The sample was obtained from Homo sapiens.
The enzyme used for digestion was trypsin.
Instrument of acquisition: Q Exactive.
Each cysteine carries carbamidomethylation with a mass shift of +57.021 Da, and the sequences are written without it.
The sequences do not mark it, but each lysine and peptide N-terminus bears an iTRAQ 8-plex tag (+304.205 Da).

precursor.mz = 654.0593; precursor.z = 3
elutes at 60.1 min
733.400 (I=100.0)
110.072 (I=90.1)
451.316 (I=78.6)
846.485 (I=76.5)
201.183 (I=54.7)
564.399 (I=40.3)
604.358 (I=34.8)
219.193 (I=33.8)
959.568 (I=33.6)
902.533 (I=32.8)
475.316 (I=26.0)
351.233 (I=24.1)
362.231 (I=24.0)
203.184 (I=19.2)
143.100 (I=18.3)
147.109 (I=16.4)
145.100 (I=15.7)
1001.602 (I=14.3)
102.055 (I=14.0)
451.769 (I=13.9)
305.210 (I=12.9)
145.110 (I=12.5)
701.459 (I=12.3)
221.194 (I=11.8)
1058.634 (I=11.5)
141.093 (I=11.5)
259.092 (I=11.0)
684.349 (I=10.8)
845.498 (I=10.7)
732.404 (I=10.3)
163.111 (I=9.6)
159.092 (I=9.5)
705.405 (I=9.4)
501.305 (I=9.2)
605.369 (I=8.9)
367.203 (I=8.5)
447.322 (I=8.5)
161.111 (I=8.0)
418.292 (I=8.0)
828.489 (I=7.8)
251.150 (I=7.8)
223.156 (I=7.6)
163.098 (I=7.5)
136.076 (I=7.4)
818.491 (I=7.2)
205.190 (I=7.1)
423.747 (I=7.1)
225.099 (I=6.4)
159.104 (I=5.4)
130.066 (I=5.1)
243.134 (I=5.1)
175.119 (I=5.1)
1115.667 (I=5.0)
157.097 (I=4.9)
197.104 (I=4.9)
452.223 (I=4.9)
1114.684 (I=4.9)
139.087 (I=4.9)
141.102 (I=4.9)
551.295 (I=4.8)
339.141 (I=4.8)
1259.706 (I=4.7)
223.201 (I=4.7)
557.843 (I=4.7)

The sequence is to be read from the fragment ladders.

The precursor ion at m/z 654.0593 carries charge 3+, so its neutral mass is 1959.156 Da.

The y-ion series, read from the C-terminus, with a start of 19.018 (water plus a proton):
y1 451.316: +432.298 = K(+304.21)
y2 564.399: +113.083 = L/I
y3 701.459: +137.060 = H
y 902.533: +201.074 = a gap (could be N + S, in either order)
y 1001.602: +99.069 = V
y 1114.684: +113.082 = L/I
The last y ion falls 845.48 short of MH+, which corresponds to unidentified residues

b-ion series, N-terminus onward, starting at 1.007 (a proton):
b1 362.231: +361.224 = G with the terminal +304.21
b2 475.316: +113.085 = L/I
b3 604.358: +129.042 = E
b4 733.400: +129.042 = possibly E
b5 846.485: +113.085 = L/I
b6 959.568: +113.083 = L/I
b7 1058.634: +99.066 = V
b8 1115.667: +57.033 = G
b10 1259.706: +144.039 = a gap (could be G + S, in either order)
Spacing between the final b ion and MH+ minus water: 682.45 = unidentified residues

Together the steps give GLE<gap 129.042>LLVG<gap 144.039>HLK, with each open stretch written as its mass. I and L are not distinguished.

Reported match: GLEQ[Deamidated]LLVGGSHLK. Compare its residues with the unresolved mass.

Gap 129.042 -> Q[Deamidated] (129.043)
Gap 144.039 -> GS (144.053)
Calculated mass 1959.161 Da; observed 1959.156 Da.

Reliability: firm
Fragment ions: 102.055 Imm-E, 110.072 Imm-H, 157.097 int. VG, 197.104 int. SH-CO, 223.156 int. HL-CO, 225.099 int. SH, 243.134 int. LE, 251.150 int. HL, 259.092 int. EQ[Deamidated], 305.210 intact tag, 339.141 int. GGSH, 351.233 y3++, 362.231 b1, 447.322 a2, 451.316 y1, 451.769 y6++, 475.316 b2, 501.305 y7++, 557.843 y8++, 564.399 y2, 604.358 b3, 701.459 y3, 705.405 a4, 733.400 b4, 818.491 a5, 846.485 b5, 902.533 y6, 959.568 b6, 1001.602 y7, 1058.634 b7, 1114.684 y8, 1115.667 b8, 1259.706 b10